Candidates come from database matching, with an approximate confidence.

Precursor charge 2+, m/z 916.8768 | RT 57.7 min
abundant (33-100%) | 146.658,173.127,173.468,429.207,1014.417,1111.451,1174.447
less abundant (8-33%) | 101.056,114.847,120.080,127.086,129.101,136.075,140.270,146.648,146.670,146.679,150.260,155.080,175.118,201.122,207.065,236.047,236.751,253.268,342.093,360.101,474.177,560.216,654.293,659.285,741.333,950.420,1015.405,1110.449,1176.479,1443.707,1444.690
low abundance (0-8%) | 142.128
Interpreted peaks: 175.118 (y1), 654.293 (y5), 741.333 (y6), 1014.417 (y9), 1174.447 (y10), 201.122 (b2), 560.216 (b5), 659.285 (b6), 950.420 (y9-CH4SO), 1110.449 (y10-CH4SO), 173.127 (a2), 342.093 (int. EDD-H2O), 360.101 (int. EDD), 120.080 (immonium F), 1111.451 (y10-CH4SO iso1)
First choice: SLEDDVC(+57.02)GDTSGM(+15.99)FQR
How sure: fairly high
Alternative assignments: none in contention
Molecular formula: C72H113N21O31S2
Precursor mass error: +2.1 ppm
Share of listed intensity explained: 40%
Bond coverage: 7 of 15
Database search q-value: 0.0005
From protein: Annexin (ROHU_022198, A0A498M537)
Residues: 137-152
Protein's organism: Labeo rohita
Observed mass: 1831.739 Da
Residues the ladder does not order: S1-L2, E3-D5, G8-T10, G12-Q15

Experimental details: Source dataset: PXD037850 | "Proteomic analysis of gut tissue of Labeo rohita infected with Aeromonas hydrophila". Sample source (organism): Labeo rohita. Proteomic comparison of intestine tissue of Labeo rohita (rohu) infected with Aeromonas hydrophila versus PBS-injected controls, sampled 48 hours after challenge. Label-free discovery proteomics on four pooled samples per group, with targeted SRM validation. Conditions of this sample: material: intestine tissue; treatment: vehicle (PBS injection); time: 48 hours post infection. Digestion enzyme: trypsin. Instrument used: Orbitrap Fusion. Fragmentation used: HCD.